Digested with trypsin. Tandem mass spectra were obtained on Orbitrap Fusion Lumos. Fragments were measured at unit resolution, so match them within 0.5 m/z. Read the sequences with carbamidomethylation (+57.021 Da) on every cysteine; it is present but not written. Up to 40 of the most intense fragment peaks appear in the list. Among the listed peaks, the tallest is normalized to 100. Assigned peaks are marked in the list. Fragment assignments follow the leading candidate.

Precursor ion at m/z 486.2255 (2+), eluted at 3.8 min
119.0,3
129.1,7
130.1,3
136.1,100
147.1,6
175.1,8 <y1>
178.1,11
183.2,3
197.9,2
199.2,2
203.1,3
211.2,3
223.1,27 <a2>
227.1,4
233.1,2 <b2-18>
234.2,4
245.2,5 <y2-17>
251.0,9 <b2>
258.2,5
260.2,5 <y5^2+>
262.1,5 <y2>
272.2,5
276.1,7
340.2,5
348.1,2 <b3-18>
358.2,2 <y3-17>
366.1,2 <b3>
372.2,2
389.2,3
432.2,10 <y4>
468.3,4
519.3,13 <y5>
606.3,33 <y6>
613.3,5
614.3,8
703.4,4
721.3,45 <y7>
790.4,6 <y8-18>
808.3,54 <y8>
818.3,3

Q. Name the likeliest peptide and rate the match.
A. YSDSSGISR
Conf.: 99%